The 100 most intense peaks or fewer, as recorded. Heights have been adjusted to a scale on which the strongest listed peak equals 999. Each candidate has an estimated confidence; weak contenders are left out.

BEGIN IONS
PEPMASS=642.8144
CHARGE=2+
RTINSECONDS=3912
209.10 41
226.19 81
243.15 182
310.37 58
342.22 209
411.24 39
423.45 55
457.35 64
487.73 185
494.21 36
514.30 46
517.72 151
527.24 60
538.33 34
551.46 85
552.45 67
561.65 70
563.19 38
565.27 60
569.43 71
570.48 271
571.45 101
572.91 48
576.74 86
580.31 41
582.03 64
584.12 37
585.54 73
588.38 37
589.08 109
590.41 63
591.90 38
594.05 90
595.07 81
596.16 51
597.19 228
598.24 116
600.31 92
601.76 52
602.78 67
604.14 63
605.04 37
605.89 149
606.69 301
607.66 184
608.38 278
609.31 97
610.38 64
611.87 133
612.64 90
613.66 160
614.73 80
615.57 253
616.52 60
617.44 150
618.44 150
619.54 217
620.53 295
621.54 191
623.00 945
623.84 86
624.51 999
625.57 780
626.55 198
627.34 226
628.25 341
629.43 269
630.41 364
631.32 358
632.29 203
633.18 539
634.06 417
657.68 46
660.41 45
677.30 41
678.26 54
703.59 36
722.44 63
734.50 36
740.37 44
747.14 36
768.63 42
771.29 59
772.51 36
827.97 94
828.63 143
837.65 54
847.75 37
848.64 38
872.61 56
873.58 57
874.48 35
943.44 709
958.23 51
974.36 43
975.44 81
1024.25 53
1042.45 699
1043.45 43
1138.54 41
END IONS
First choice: NQVDGYGGAIYK - 99%
PTMs: none; Molecular formula: C57H85N15O19; Mass error: -0.3 ppm; Matched intensity: 21%; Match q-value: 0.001; From protein: Ribonuclease H (RNH1, Q04740); Position in protein: 27-38; Precursor neutral mass: 1283.614 Da; Residues whose order the peaks leave open: N1-Q2
Identified fragments: y2 310.37, y3 423.45, y4 494.21, y5 551.46, y6 608.38, y7 771.29, y8 828.63, y9 943.44, y10 1042.45, b2 243.15, b3 342.22, b4 457.35, b5 514.30, b6 677.30, b7 734.50, b10 975.44, b11 1138.54, b2-NH3 226.19, b6-NH3 660.41, y6 13C 609.31, y10 13C 1043.45

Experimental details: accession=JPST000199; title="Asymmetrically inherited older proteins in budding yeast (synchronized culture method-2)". Taxon: Saccharomyces cerevisiae. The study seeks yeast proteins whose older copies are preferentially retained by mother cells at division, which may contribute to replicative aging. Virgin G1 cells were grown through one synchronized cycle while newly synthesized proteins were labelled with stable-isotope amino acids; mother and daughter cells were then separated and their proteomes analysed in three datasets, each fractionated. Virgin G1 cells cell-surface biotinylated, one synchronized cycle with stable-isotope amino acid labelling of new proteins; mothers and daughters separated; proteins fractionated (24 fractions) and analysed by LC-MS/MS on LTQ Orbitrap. Sample conditions: run type: fraction series; material: daughter cells; time: one synchronized cell cycle from virgin G1 cells; fraction: 8. Cleavage enzyme: trypsin. Spectrometer: LTQ Orbitrap. MS2 resolution: low (0.5 m/z tolerance).